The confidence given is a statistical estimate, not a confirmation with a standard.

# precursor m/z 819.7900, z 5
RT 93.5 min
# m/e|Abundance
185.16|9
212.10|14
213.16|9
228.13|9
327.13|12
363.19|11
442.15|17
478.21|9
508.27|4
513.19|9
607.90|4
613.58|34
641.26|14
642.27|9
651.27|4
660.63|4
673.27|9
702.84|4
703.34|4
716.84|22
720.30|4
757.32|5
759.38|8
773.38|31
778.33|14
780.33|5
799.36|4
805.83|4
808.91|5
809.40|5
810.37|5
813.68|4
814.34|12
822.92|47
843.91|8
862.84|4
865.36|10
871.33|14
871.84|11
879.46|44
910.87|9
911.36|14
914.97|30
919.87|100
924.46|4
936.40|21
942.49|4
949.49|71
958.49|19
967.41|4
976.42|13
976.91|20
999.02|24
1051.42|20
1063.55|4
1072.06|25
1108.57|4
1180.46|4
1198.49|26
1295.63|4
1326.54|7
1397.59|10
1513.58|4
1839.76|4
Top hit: LVLGTHTSDEQNHLVIASVQLPNDDAQFDASHYDSEK picked at isotope +1 (prob. 0.70); LVLGTHTSDEQNHLVIASVQ(deam)LPNDDAQFDASHYDSEK (prob. 0.15)
The extra dalton could be deamidation or an isotope peak.
Protein's organism: Homo sapiens
Precursor neutral mass: 4093.914 Da (M+1 peak)
Annotated peaks (top candidate):
* 185.16 = a2
* 212.10 = internal-PN
* 213.16 = b2
* 228.13 = internal-VQ
* 327.13 = internal-PND
* 363.19 = y3
* 442.15 = internal-PNDD
* 478.21 = y4
* 513.19 = internal-PNDDA
* 613.58 = y16+++
* 651.27 = y17+++
* 716.84 = b13++
* 773.38 = b14++
* 778.33 = y6
* 814.34 = y14++
* 822.92 = b15++
* 862.84 = y15-NH3++
* 865.36 = y7
* 871.33 = y15++
* 879.46 = b16++
* 910.87 = y16-H2O++
* 911.36 = y16-NH3++
* 914.97 = b17++
* 919.87 = y16++
* 924.46 = b9
* 936.40 = y8
* 949.49 = b18-H2O++
* 958.49 = b18++
* 967.41 = y17-H2O++
* 976.42 = y17++
* 999.02 = b19-H2O++
* 1051.42 = y9
* 1063.55 = b20-NH3++
* 1072.06 = b20++
* 1198.49 = y10
* 1295.63 = b12
* 1326.54 = y11
* 1397.59 = y12

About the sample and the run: The sample material stems from Homo sapiens. Recorded for this sample: material: monocyte culture supernatant (secretome); method: SDS-PAGE in-gel digest, nanoLC-MS/MS Q Exactive HCD, label-free. The protease here was trypsin. Fragment ions were generated by HCD.